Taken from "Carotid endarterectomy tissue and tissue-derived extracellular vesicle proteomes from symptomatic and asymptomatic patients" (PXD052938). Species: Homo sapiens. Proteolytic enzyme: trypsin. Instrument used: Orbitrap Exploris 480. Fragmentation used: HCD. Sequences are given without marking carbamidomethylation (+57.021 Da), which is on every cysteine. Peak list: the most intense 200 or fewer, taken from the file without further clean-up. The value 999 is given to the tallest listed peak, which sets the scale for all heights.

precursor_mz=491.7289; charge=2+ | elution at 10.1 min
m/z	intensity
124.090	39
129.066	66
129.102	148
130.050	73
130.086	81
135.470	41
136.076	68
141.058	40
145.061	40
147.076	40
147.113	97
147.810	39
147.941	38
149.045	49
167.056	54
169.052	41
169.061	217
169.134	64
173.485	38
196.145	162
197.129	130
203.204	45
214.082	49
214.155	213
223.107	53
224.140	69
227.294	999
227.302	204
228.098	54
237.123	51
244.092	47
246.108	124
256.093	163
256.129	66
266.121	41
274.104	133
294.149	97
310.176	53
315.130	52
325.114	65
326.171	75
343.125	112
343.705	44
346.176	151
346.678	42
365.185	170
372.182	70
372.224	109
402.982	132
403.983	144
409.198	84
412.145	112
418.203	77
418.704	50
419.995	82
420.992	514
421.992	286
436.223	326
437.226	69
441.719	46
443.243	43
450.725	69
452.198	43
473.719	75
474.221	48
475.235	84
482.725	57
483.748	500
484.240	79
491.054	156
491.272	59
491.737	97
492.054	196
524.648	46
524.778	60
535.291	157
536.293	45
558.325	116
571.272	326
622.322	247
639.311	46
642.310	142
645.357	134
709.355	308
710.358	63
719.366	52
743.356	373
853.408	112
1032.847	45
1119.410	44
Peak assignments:
mz,ion
147.113,y1
294.149,y2
365.185,y3
436.223,y4
535.291,y5
622.322,y6
709.355,y7
853.408,y9
130.050,b1
274.104,b3
129.102,y1-H2O
130.086,y1-NH3
372.224,y4-CH4SO
558.325,y6-CH4SO
645.357,y7-CH4SO
346.176,y7-H2O²⁺
418.203,y9-H2O²⁺
169.061,b2-H2O
256.093,b3-H2O
343.125,b4-H2O
246.108,a3
482.725,parent-H2O²⁺
346.678,y7-H2O²⁺+i
418.704,y9-H2O²⁺+i
437.226,y4+i
536.293,y5+i
710.358,y7+i
Suggested sequence: (ac)-SGSSSVAAM(ox)K (near certain)
Mods: acetylation on the N-terminus and oxidation on M9
Chemical formula: C38H67N11O17S
Calculated mass: 981.4437 Da
Precursor mass error: -0.5 ppm
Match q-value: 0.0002
Protein match: Guanine nucleotide-binding protein G(I)/G(S)/G(O) subunit gamma-5 (GNG5, P63218)
Observed mass: 981.443 Da